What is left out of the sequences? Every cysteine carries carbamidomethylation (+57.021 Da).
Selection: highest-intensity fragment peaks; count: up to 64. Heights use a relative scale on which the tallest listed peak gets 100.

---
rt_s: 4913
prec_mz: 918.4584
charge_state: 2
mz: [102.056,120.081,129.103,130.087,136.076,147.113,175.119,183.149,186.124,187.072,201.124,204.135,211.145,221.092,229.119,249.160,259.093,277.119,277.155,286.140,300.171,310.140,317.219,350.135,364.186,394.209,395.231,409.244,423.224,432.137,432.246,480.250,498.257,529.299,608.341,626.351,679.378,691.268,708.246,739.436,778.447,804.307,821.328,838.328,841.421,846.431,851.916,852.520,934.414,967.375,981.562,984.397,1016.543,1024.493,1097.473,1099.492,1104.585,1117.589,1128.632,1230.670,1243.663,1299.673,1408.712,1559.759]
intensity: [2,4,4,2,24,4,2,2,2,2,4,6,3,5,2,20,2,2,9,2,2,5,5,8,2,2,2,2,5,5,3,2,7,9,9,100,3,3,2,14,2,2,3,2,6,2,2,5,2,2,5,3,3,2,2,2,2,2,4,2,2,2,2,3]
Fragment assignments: 102.056 immonium E, 120.081 immonium F, 129.103 y1-H2O+, 130.087 y1-NH3+, 136.076 immonium Y, 147.113 y1+, 183.149 internal-LP-CO, 186.124 y2-H2O+, 201.124 internal-LS, 204.135 y2+, 211.145 internal-LP, 229.119 internal-DI, 249.160 a2+, 277.119 internal-FE, 277.155 b2+, 286.140 internal-DIG, 310.140 internal-PPD, 317.219 y3+, 364.186 b3+, 423.224 internal-LPPD, 432.137 internal-SDND, 432.246 y4+, 529.299 y5+, 608.341 y6-H2O+, 626.351 y6+, 739.436 y7+, 838.328 b7-NH3+, 852.520 y8+, 967.375 b8-NH3+, 981.562 y9+, 984.397 b8+, 1097.473 b9+, 1128.632 y10+, 1243.663 y11+, 1559.759 y14+
Candidates, best first: {"YLSDNDFEILPPDIGK": "near certain"}
Mods: none | Theoretical neutral mass: 1834.8989 Da | Precursor error: +1.8 ppm | Backbone bonds with an ion: 13 of 15 | From protein: Ras suppressor protein 1 (RSU1, Q15404) | Species: Homo sapiens | Measured neutral mass: 1834.902 Da

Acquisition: The biological material was derived from Homo sapiens. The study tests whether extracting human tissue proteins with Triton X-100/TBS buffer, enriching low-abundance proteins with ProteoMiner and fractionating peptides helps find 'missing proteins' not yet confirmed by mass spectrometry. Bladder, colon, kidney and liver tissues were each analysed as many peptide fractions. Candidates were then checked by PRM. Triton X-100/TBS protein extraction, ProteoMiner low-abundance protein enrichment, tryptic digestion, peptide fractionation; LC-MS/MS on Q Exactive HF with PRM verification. Recorded for this sample: material: kidney tissue; method: LC-MS/MS, Q Exactive HF. These are HCD spectra.